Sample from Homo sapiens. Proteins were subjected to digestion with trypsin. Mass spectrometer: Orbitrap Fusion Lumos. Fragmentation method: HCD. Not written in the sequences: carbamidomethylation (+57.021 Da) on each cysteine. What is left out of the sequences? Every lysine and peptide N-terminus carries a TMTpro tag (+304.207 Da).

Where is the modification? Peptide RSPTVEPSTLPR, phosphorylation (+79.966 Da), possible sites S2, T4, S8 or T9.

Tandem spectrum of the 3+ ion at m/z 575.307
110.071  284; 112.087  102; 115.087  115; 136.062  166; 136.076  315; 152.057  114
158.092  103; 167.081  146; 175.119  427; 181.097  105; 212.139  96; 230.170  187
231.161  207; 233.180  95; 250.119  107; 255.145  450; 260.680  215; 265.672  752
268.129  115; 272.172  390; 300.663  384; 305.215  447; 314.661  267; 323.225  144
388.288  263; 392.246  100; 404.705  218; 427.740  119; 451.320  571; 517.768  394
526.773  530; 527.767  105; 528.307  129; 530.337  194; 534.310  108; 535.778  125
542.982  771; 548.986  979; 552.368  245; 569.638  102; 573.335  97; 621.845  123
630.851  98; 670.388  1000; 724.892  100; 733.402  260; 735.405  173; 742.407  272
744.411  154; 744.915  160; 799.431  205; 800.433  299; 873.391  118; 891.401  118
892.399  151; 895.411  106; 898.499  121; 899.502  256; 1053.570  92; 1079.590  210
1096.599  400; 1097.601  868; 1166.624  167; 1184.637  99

When tested against b2^2+ at 314.661 and y10 at 1096.599, the placement at S2 holds and the placement at T4 does not. Fits S2, not S8: b2^2+ at 314.661, y6 at 670.388 and y10 at 1096.599. With the modification on S2 there is a fit to b2^2+ at 314.661, y6 at 670.388 and y10 at 1096.599; with it on T9 there is not. The modification is located at S2, i.e. RS(ph)PTVEPSTLPR.

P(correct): 0.99
Assigned peaks: y1 (175.12), y2 (272.17), y5 (573.34), y6 (670.39), y7 (799.43), y8 (898.50), y10 (1096.60), b1^2+ (231.16), b2^2+ (314.66), b6^2+ (527.77), y1-17 (158.09), y2-17 (255.15), b2-98 (530.34), b2-98^2+ (265.67), b4-18^2+ (404.71), Imm-R-17 (112.09), cleaved tag (305.22)